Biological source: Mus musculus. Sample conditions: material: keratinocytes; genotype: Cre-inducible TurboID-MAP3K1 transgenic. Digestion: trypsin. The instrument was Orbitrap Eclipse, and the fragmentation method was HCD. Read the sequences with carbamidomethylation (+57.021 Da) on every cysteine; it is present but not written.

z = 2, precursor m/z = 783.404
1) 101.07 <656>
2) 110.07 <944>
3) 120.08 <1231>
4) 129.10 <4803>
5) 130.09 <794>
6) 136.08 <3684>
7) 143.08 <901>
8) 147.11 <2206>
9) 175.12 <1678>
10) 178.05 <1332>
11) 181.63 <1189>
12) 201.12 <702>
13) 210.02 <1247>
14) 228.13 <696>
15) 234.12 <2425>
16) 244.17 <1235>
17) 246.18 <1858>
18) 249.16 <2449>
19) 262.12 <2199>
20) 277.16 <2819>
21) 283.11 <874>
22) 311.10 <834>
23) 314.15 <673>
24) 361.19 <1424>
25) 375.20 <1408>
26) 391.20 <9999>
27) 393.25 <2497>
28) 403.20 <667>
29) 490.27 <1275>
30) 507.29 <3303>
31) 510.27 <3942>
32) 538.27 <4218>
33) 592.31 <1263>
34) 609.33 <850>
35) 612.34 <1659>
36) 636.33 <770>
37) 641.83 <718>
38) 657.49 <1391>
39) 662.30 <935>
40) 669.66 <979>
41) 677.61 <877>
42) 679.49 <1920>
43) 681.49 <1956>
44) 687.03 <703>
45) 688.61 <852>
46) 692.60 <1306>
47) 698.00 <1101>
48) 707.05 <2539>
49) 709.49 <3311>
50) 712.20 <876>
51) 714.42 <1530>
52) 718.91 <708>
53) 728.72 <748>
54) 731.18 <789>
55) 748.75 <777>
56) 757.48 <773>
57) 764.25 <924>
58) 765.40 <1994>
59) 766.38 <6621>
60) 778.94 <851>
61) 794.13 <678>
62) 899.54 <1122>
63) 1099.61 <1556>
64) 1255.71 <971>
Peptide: M(+15.99)YGVAEGKPLSELR (probable, 90%)
Explained intensity: 12%
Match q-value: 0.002
From protein: Fructose-2,6-bisphosphatase TIGAR (Tigar, Q8BZA9)
Taxon: Mus musculus
Order not fixed by the main ion series: M1-Y2, G3-V4, A5-E6, G7-K8, P9-L13
Identified fragments: imm(Y) (136.08), y1 (175.12), a2 (283.11), b2 (311.10), b4-CH4SO (403.20), y6 (714.42), y8 (899.54), y10 (1099.61), y12 (1255.71)